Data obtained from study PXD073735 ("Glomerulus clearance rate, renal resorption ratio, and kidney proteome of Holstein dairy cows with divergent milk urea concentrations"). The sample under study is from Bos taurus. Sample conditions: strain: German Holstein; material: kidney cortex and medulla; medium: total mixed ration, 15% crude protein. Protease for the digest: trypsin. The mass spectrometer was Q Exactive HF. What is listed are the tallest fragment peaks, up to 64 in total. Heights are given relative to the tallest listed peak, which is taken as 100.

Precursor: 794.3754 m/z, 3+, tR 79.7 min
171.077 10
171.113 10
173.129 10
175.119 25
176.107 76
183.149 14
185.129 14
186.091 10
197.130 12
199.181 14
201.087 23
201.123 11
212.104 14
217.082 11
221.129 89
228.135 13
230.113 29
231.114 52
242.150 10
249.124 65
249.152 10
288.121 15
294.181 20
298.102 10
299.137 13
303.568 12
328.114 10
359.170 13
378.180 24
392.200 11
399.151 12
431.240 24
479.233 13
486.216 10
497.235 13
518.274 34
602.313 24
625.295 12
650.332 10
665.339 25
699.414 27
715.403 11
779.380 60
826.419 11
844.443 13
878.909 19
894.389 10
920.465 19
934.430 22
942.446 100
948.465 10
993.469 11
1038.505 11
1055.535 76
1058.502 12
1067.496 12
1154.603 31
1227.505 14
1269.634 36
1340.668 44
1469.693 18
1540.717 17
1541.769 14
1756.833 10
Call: FTFTQSEAEADVLYNFSHFK
Match probability: 0.99
Mods: none
Molecular formula: C111H153N25O34
Calculated mass: 2380.1012 Da
Cleavages seen: 16 of 19
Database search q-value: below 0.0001
Protein: Tubulin tyrosine ligase like 12 (TTLL12, Q08E58)
Residues: 334-353
Order taken from the database: F1-T2, S6-E7, F19-K20
Fragment assignments:
171.077 10 ?
171.113 10 ?
173.129 10 ?
175.119 25 ?
176.107 76 ?
183.149 14 ?
185.129 14 ?
186.091 10 ?
197.130 12 ?
199.181 14 ?
201.087 23 int. EA
201.123 11 ?
212.104 14 int. TQ-H2O
217.082 11 int. SE
221.129 89 a2
228.135 13 ?
230.113 29 int. TQ
231.114 52 b2-H2O
242.150 10 ?
249.124 65 b2
249.152 10 ?
288.121 15 int. SEA
294.181 20 y2
298.102 10 ?
299.137 13 ?
303.568 12 ?
328.114 10 ?
359.170 13 ?
378.180 24 b3-H2O
392.200 11 ?
399.151 12 ?
431.240 24 y3
479.233 13 b4-H2O
486.216 10 ?
497.235 13 b4
518.274 34 y4
602.313 24 ?
625.295 12 b5
650.332 10 ?
665.339 25 y5
699.414 27 ?
715.403 11 ?
779.380 60 y6
826.419 11 ?
844.443 13 ?
878.909 19 y15²⁺
894.389 10 b8-H2O
920.465 19 ?
934.430 22 y16-NH3²⁺
942.446 100 y7
948.465 10 ?
993.469 11 y17²⁺
1038.505 11 y8-NH3
1055.535 76 y8
1058.502 12 y18-NH3²⁺
1067.496 12 ?
1154.603 31 y9
1227.505 14 b11
1269.634 36 y10
1340.668 44 y11
1469.693 18 y12
1540.717 17 y13
1541.769 14 ?
1756.833 10 y15